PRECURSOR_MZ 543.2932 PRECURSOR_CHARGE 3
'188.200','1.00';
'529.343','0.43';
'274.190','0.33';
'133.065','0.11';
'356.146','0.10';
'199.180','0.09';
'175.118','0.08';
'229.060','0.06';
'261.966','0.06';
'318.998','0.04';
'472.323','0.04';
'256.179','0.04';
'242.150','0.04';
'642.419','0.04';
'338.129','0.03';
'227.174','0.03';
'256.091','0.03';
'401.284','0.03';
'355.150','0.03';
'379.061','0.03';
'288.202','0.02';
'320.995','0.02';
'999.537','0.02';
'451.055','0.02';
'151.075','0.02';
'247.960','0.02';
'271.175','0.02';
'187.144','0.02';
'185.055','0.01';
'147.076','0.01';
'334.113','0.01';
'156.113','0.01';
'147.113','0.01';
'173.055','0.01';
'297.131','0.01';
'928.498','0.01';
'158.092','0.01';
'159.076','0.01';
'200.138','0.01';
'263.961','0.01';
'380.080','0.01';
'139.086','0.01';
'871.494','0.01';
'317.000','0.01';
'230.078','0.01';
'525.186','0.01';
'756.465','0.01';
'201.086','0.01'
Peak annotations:
158.092 y(1)-NH3
175.118 y(1)
199.180 a(2)
227.174 b(2)
242.150 internal-IGA
271.175 y(2)-NH3
288.202 y(2)
401.284 y(3)
472.323 y(4)
529.343 y(5)
642.419 y(6)
756.465 y(7)
871.494 y(8)
Candidate peptides:
  LLDSAEAGDNIGALLR: firm, 99%
Modified residues: none
Chemical formula: C69H118N20O25
Theoretical neutral mass: 1626.8577 Da
Precursor error: +0.0 ppm
Intensity explained: 28%
Neutral mass: 1626.858 Da

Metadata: The protein sample was treated with trypsin for digestion. MS used: Q Exactive. Fragment m/z values are singly charged equivalents where a charge could be assigned, and as recorded otherwise.